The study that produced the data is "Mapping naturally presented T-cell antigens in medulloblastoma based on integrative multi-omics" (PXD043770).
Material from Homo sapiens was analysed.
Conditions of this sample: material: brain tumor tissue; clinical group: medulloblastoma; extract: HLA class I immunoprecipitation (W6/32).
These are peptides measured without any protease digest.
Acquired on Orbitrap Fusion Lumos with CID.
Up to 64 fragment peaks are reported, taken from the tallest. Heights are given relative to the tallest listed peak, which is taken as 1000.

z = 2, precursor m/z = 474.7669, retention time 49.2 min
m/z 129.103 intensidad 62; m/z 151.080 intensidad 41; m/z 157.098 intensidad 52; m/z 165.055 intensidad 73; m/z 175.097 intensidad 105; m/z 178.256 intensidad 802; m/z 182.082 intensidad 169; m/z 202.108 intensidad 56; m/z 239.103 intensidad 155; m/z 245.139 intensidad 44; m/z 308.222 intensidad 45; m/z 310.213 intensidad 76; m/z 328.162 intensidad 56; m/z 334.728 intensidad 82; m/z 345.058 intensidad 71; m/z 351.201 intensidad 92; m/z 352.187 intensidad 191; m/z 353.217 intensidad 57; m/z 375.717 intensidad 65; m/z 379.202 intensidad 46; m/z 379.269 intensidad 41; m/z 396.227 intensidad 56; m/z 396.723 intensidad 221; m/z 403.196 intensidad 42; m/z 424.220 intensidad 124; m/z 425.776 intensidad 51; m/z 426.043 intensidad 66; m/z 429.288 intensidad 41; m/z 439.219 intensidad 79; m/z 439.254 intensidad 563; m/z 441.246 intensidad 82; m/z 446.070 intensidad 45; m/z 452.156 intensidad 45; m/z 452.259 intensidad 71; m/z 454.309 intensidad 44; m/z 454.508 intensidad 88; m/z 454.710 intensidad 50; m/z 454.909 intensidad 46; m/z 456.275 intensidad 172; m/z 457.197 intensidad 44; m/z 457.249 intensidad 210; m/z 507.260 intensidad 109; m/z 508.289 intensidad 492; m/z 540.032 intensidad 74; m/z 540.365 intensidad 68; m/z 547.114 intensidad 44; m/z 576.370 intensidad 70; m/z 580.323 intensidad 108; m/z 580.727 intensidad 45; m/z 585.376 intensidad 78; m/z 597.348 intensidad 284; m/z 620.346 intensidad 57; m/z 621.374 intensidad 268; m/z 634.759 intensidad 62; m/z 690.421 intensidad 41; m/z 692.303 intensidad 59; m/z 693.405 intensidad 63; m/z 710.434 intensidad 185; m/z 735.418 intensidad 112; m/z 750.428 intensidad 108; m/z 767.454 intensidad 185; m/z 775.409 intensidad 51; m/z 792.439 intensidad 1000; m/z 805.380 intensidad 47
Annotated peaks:
182.08 y1
239.10 y2
352.19 y3
508.29 y4
621.37 y5
735.42 y6
792.44 y7
396.72 y7^2+
157.10 b2
328.16 b4
441.25 b5
597.35 b6
710.43 b7
767.45 b8
775.41 y7-NH3
424.22 b5-NH3
580.32 b6-NH3
693.41 b7-NH3
750.43 b8-NH3
375.72 b8-NH3^2+
129.10 a2
Interpretation: GVGNLRLGY
Confidence: secure
Molecular formula: C42H69N13O12; Calculated mass: 947.5189 Da; Error: +0.4 ppm; Backbone bonds with an ion: 7 of 8; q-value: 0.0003; Source protein: Transcription elongation factor SPT5 (SUPT5H, O00267); Species: Homo sapiens; Stretches of unproven order: G1-V2